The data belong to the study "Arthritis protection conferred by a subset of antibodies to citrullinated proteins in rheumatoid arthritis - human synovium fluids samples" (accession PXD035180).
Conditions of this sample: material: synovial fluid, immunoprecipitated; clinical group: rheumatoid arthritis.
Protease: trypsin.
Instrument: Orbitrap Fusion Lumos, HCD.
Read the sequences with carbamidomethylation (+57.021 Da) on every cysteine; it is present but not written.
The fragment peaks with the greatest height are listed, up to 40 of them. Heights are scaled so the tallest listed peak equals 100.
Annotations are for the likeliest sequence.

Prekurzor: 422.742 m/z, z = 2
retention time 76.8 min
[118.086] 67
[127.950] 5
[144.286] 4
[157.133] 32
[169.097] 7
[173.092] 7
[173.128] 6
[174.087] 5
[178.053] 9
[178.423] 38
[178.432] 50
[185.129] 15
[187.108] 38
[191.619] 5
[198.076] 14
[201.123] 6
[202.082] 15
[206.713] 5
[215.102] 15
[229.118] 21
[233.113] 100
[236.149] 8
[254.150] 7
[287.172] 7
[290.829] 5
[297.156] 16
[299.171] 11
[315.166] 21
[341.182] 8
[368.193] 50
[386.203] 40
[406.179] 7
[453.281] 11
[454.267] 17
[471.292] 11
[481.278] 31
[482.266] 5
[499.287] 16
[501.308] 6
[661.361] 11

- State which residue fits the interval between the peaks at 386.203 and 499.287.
  The distance between the peaks is 113.084, which fits the residue mass of leucine or isoleucine (L/I), 113.084.

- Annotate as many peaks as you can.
  233.113 y2, 118.086 y1, 368.193 b4-H2O, 386.203 b4, 157.133 a2, 481.278 b5-H2O, 315.166 int(LNS), 229.118 int(ID), 499.287 b5, 297.156 int(LNS-H2O), 185.129 b2, 202.082 int(NS), 215.102 y2-H2O, 471.292 a5, 299.171 b3, 201.123 int(SI), 173.128 int(SI-CO), 174.087 int(NS-CO), 482.266 b5-NH3

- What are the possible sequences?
  1. ALNSIIDV, near certain

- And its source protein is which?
  Protein S100-A8 (S100A8, P05109), residues 8 to 15.

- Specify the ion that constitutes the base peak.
  The annotation at m/z 233.113 is y2, which stands for the last 2 residues (DV), charge 1+.